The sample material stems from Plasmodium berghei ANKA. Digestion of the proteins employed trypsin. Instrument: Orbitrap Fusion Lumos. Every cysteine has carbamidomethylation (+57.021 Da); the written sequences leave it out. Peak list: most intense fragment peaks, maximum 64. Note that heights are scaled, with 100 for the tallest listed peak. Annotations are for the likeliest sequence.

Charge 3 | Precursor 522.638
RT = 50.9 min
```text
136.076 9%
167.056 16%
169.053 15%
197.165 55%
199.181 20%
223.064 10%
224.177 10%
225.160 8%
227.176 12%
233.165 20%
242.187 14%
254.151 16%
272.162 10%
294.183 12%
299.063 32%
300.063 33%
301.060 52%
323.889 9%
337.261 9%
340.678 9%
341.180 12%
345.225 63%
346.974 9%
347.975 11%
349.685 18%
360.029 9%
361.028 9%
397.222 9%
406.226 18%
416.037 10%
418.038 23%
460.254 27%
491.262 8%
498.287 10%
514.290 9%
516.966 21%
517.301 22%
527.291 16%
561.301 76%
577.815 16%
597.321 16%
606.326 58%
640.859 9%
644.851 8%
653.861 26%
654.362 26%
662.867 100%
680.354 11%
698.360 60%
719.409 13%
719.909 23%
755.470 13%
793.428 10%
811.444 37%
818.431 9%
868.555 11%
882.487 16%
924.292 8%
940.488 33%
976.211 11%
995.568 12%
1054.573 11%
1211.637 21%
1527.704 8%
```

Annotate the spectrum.
y3 345.225, y4 460.254, y5 561.301, y6 698.360, y6++ 349.685, y7 811.444, y7++ 406.226, y8 940.488, y9++ 527.291, y10++ 577.815, y11 1211.637, y11++ 606.326, y12++ 662.867, y13++ 719.409, b2 242.187, b7 755.470, b8 868.555, y6-H2O 680.354, y6-H2O++ 340.678, y7-H2O 793.428, y7-H2O++ 397.222, y11-H2O++ 597.321, y12-H2O++ 653.861, b2-H2O 224.177, b2-NH3 225.160, b3-H2O 337.261, parent-NH3+++ 516.966, int IL-CO 199.181, int IL 227.176, int LGT-H2O 254.151, int LGT 272.162, parent-NH3+++ M+1 517.301, y12-H2O++ M+1 654.362

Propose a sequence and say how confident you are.
KILGTLELHTN[+0.9840]GLR
Est. probability: 99%
Next best: none

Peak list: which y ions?
y3, y4, y5, y6, y7, y8, y9, y10, y11, y12 and y13.

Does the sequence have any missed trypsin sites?
1, located after K1.